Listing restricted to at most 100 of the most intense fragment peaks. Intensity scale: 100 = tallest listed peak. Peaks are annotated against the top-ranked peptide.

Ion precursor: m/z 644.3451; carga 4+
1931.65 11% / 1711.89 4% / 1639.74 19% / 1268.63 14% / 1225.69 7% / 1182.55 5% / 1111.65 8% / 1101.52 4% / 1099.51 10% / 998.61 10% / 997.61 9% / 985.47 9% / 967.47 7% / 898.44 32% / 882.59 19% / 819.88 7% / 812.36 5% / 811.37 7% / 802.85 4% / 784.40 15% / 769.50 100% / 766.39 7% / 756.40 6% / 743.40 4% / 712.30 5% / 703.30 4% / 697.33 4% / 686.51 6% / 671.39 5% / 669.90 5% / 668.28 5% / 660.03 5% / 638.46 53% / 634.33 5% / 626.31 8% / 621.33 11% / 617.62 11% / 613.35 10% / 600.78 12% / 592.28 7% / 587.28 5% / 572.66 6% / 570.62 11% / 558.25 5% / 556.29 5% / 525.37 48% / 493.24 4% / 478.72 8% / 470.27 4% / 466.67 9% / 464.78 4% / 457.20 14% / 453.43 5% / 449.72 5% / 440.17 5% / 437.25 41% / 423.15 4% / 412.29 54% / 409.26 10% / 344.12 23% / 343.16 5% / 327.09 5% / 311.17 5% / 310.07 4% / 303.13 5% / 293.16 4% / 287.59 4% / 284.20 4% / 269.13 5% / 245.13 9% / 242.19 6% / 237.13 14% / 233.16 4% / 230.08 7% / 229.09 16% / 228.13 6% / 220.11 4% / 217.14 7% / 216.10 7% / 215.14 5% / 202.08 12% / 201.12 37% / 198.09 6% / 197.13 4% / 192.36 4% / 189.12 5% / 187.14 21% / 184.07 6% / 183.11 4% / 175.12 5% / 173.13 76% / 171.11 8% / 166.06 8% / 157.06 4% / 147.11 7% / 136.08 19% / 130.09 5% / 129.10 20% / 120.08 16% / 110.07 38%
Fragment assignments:
m/z 110.07: immonium H
m/z 129.10: y1-H2O
m/z 130.09: y1-NH3
m/z 136.08: immonium Y
m/z 147.11: y1
m/z 173.13: a2
m/z 183.11: b2-H2O
m/z 201.12: b2
m/z 242.19: y2-H2O
m/z 303.13: internal SNT
m/z 311.17: b6^2
m/z 343.16: internal NDI
m/z 344.12: internal NND
m/z 409.26: a4
m/z 412.29: y3-H2O
m/z 437.25: b4
m/z 449.72: b8^2
m/z 457.20: internal LNND
m/z 493.24: b9^2
m/z 525.37: y4-H2O
m/z 600.78: b11^2
m/z 621.33: b6
m/z 756.40: a7
m/z 766.39: b7-H2O
m/z 784.40: b7
m/z 819.88: b15-H2O^2
m/z 898.44: b8
m/z 967.47: b9-H2O
m/z 985.47: b9
m/z 1099.51: b10
m/z 1182.55: b11-H2O
m/z 1639.74: b15-NH3
Top candidate: SIVHPSYNSNTLNNDIM[Oxidation]LIK[Acetyl]LK via the M+2 peak (85%)
PTMs: oxidation on M17 and acetylation on K20 | Formula: C113H186N30O36S | Theoretical neutral mass: 2571.3367 Da | Bonds covered: 9 of 21 | From protein: Serine protease 1 (PRSS1, P00760) | Location: 93-114 | Protein's organism: Bos taurus | Observed mass: 2573.351 Da (M+2 peak)

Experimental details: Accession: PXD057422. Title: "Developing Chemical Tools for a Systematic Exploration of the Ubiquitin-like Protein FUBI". The biological material was derived from Homo sapiens. The sample: strain: HEK293T; material: cell lysate pulldown; extract: neutravidin affinity pulldown. Proteolysis was carried out with trypsin. What were the spectra measured on? Orbitrap Exploris 480. Processing: isotope clusters collapsed and converted to charge 1; other peaks left as measured.